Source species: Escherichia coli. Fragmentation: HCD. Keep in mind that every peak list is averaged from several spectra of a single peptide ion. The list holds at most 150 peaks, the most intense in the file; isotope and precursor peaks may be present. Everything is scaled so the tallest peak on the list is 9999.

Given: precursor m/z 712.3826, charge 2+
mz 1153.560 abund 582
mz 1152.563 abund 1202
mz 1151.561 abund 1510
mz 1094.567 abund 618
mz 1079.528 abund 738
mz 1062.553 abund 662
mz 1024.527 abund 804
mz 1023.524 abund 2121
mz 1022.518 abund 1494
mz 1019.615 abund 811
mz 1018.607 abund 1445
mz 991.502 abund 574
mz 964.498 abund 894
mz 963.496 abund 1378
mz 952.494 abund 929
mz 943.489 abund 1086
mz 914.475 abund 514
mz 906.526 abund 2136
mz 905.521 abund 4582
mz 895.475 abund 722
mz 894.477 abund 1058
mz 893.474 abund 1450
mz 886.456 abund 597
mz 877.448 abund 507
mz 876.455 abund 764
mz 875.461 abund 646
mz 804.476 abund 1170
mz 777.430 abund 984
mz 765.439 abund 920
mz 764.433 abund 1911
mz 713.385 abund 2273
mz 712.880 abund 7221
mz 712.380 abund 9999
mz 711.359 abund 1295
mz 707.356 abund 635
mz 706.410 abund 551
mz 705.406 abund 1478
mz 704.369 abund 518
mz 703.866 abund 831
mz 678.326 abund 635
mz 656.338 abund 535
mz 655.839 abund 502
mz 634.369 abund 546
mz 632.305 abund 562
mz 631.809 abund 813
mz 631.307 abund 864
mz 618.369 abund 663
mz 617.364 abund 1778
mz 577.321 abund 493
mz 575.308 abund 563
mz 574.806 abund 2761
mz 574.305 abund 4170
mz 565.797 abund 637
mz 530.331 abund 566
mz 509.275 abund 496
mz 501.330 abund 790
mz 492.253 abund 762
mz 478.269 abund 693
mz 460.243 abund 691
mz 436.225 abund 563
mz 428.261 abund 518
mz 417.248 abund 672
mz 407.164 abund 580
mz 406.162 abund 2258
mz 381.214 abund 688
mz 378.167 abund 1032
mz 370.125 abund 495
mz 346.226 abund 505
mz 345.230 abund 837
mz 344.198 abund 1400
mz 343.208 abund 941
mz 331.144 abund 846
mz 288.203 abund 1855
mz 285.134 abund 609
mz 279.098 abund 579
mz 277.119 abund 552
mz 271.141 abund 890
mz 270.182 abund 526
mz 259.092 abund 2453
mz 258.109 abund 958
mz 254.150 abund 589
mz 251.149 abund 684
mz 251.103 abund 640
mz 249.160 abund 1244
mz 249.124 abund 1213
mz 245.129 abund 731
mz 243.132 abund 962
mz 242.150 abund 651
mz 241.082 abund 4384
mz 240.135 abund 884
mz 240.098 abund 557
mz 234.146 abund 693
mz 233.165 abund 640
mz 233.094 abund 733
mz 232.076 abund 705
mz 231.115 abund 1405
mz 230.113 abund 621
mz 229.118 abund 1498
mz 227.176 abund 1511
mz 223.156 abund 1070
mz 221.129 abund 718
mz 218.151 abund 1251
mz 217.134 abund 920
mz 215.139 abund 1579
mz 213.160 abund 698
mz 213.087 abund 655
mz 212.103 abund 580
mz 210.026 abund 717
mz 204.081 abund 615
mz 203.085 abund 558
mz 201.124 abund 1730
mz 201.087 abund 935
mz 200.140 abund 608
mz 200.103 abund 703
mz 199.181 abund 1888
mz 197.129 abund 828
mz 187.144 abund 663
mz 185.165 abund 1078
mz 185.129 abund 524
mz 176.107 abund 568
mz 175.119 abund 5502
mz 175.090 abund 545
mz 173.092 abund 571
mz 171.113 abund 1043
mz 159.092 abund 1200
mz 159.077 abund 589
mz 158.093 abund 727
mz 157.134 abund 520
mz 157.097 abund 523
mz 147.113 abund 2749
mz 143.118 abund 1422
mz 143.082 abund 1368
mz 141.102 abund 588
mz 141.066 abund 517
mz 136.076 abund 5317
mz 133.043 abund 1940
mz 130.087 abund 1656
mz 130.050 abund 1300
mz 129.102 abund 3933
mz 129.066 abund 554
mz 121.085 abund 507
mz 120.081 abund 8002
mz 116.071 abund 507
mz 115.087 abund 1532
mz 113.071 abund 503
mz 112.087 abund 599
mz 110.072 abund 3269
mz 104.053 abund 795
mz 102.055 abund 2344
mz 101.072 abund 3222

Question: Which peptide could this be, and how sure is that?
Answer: (ac)-SEFITVARPYAK [99%]

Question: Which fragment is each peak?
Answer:
mz,ion
147.113,y1
218.151,y2
381.214,y3
478.269,y4
634.369,y5
705.406,y6
804.476,y7
905.521,y8
1018.607,y9
130.050,b1
259.092,b2
406.162,b3
129.102,y1-H2O
130.087,y1-NH3
200.140,y2-H2O
201.124,y2-NH3
241.082,b2-H2O
102.055,a1
378.167,a3
703.866,parent-NH3 2+
712.380,parent 2+
428.261,int(TVAR)
112.087,imm. R-NH3
120.081,imm. F
136.076,imm. Y
121.085,imm. F M+1
407.164,b3 M+1
704.369,parent-NH3 2+ M+1
706.410,y6 M+1
712.880,parent 2+ M+1
713.385,parent 2+ M+2
906.526,y8 M+1
1019.615,y9 M+1

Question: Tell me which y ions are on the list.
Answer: y1, y2, y3, y4, y5, y6, y7, y8 and y9.

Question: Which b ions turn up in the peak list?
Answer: b1, b2 and b3.

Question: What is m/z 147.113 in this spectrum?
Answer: The identity of the m/z 147.113 peak is y1: the last residue (K), charge 1+.

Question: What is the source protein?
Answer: ATP synthase subunit delta (atpH, P0ABA4), residues 2 to 13.